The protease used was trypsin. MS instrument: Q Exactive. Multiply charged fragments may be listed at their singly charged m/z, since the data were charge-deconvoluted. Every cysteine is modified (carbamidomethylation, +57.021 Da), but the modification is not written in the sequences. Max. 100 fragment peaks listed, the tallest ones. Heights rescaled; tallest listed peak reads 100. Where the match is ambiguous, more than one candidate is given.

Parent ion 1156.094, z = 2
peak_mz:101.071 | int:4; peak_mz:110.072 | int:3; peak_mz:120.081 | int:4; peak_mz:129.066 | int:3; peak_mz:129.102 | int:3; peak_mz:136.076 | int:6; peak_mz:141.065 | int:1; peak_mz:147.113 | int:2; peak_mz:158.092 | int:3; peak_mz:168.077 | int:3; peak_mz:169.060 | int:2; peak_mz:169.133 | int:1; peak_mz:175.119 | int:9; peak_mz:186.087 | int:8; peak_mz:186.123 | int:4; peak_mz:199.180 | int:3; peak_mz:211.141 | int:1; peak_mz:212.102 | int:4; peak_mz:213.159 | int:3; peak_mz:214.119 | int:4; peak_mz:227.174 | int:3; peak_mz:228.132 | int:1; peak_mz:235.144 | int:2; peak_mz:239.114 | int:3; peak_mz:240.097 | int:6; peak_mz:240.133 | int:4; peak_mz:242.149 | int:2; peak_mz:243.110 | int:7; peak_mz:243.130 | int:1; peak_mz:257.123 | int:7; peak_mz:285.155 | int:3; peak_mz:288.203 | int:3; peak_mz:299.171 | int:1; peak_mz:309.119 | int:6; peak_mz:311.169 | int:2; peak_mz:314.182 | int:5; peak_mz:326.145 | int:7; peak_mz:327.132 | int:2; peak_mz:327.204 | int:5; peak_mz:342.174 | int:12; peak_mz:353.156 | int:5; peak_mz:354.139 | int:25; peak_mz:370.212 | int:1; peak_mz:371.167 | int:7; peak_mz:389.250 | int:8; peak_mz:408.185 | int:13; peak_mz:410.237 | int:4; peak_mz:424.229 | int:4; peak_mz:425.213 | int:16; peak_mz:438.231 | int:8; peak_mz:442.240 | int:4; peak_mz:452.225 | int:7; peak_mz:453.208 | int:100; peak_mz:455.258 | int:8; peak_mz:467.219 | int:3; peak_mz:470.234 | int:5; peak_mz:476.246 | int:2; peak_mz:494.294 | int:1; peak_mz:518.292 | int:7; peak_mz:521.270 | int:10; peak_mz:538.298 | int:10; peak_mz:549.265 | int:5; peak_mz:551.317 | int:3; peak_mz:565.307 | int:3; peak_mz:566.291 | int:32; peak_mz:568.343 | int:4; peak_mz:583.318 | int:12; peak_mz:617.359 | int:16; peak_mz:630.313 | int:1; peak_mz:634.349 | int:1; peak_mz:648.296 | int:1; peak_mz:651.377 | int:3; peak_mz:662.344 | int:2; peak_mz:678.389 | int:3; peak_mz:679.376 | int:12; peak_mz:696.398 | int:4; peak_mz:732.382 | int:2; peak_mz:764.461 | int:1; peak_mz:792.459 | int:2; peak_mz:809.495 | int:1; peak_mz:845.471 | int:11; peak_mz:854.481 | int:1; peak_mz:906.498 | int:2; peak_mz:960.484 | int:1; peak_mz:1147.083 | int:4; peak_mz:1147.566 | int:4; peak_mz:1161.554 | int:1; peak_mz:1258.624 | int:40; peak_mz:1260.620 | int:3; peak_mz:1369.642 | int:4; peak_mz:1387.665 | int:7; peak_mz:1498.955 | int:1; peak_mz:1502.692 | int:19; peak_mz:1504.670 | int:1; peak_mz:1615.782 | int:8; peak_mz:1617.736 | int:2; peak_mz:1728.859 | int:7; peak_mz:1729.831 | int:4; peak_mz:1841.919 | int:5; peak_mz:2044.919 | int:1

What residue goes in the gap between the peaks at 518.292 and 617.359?
Measured gap 99.067 versus residue mass 99.068: a match to valine (V).

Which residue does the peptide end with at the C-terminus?
Arginine, written R.

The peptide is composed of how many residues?
Length: 21 residues.

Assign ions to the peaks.
175.12 y1 +R
288.20 y2 +L
389.25 y3 +T
518.29 y4 +E
617.36 y5 +V
732.38 y6 +D
845.47 y7 +L
1258.62 y11
1387.67 y12 +E
1502.69 y13 +D
1615.78 y14 +L
1728.86 y15 +L
186.09 b2 +QG
257.12 b3 +A
371.17 b4 +N
470.23 b5 +V
583.32 b6 +L
696.40 b7 +L
809.50 b8 +L
1369.64 y12-H2O
168.08 b2-H2O
169.06 b2-NH3
239.11 b3-H2O
240.10 b3-NH3
353.16 b4-H2O
354.14 b4-NH3
452.23 b5-H2O
453.21 b5-NH3
565.31 b6-H2O
566.29 b6-NH3
678.39 b7-H2O
679.38 b7-NH3
792.46 b8-NH3
906.50 b9-H2O
101.07 a1
158.09 a2
442.24 a5
1147.08 precursor-H2O 2+
1147.57 precursor-NH3 2+
129.07 GA internal
186.12 NV-CO internal
199.18 LL-CO internal
213.16 VL internal
214.12 NV internal
227.17 LL internal
243.11 GAN internal
285.16 ANV internal
327.20 NVL internal
342.17 GANV internal

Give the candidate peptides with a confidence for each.
QGANVLLLDEPSNDLDVETLR [0.99]

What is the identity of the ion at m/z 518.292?
m/z 518.292 corresponds to y4, i.e. the last 4 residues (ETLR), charge 1+.

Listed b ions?
b2, b3, b4, b5, b6, b7 and b8.

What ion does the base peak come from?
The peak at m/z 453.208 is assigned to b5-NH3, which represents the first 5 residues (QGANV), charge 1+ after loss of ammonia.